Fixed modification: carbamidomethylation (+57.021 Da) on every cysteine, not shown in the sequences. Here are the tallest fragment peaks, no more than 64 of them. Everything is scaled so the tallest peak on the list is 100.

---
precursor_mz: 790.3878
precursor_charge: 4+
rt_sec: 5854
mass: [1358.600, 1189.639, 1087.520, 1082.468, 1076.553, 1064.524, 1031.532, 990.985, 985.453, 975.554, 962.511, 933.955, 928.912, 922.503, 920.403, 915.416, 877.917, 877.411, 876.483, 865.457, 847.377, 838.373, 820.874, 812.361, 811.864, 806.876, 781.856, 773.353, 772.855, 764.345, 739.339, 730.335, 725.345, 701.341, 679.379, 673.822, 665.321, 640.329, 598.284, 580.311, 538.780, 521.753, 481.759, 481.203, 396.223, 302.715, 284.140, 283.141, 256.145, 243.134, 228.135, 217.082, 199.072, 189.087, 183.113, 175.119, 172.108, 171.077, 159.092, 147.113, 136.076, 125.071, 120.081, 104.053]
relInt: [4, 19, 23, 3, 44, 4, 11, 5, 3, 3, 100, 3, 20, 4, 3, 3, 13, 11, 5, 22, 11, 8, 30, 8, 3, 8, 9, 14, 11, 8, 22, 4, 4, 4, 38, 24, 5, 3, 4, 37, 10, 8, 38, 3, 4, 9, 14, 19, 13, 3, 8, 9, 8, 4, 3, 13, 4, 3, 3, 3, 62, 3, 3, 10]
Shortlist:
  ESPGQLSDYRVENSMYIINPWVYLER (0.90)
Mods: none
Chemical formula: C142H212N36O44S
Residues the ladder does not order: E1-S2, P3-S14, Y23-E25
Ion assignments:
* 104.053 = imm. M
* 136.076 = imm. Y
* 159.092 = imm. W
* 175.119 = y1
* 189.087 = a2
* 199.072 = b2-H2O
* 217.082 = b2
* 228.135 = internal-IN
* 243.134 = internal-LE
* 256.145 = internal-PW-CO
* 283.141 = internal-PGQ
* 284.140 = internal-PW
* 396.223 = internal-PGQL
* 481.203 = b5-H2O
* 481.759 = y7++
* 538.780 = y8++
* 580.311 = y4
* 598.284 = internal-PGQLSD
* 679.379 = y5
* 772.855 = b14-H2O++
* 773.353 = b14-NH3++
* 781.856 = b14++
* 838.373 = b15-H2O++
* 847.377 = b15++
* 865.457 = y6
* 920.403 = b16-NH3++
* 928.912 = b16++
* 962.511 = y7
* 985.453 = b17++
* 1076.553 = y8
* 1189.639 = y9

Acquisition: The biological source of the sample is Homo sapiens. Sample conditions: material: saliva; clinical group: healthy; fraction: 1. Cleaved with trypsin. Ions fragmented via HCD.